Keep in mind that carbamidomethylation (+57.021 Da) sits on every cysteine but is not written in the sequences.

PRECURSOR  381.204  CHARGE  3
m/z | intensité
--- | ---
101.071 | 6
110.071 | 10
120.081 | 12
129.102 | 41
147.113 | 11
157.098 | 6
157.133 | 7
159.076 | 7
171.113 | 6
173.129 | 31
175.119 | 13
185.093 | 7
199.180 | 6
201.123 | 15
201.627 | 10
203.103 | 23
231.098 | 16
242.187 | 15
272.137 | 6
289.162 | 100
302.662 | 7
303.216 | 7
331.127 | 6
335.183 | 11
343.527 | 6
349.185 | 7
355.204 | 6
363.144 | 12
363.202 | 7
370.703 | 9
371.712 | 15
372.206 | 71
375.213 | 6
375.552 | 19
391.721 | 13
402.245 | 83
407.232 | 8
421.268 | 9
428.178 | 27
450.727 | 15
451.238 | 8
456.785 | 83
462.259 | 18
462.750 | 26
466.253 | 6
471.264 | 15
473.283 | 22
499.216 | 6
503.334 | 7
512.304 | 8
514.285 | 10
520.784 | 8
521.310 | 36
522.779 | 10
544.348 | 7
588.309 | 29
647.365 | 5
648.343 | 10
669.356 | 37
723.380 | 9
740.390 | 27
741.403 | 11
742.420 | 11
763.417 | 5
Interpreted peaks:
ion	m/z
y1	175.119
y3	289.162
y4	402.245
y4++	201.627
y5	473.283
y6	588.309
y3-NH3	272.137
imm(Q)	101.071
Potential peptides: {"IPSQQDALGGR": "99%"}
Modified residues: none; Elemental formula: C47H80N16O17; Intensity explained: 24%; Backbone bonds with an ion: 5 of 10; Observed mass: 1140.590 Da

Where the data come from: Recorded for this sample: run type: standard. Precursor fragmentation: HCD. The sample consists of synthetic peptides.